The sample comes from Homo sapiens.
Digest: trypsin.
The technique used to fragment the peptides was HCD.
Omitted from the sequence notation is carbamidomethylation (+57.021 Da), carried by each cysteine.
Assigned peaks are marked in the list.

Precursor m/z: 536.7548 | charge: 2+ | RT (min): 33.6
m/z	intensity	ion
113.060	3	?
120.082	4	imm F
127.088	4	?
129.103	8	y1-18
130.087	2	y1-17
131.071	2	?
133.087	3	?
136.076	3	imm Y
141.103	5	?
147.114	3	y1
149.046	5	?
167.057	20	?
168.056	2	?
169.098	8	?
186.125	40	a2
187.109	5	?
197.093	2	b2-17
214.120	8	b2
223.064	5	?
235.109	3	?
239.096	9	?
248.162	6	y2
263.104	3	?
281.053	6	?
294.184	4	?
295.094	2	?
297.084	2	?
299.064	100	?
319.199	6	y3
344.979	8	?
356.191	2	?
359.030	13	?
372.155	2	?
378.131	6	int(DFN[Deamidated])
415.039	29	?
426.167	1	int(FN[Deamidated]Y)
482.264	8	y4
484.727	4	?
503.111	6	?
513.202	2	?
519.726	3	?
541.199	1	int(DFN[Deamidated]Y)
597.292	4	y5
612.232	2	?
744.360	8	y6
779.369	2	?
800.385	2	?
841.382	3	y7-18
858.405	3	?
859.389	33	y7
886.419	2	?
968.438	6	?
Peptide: NVDFN[Deamidated]YATK [0.99]
Modifications: deamidation on N5
Formula: C48H69N11O17
Calculated mass: 1071.4873 Da
Precursor error: +7.2 ppm
Matched intensity: 35%
Backbone bonds with an ion: 7 of 8
Protein: Ataxin-2-like protein (ATXN2L, Q8WWM7)
Location: 197-205
Observed mass: 1071.495 Da
Residues whose order the peaks leave open: N1-V2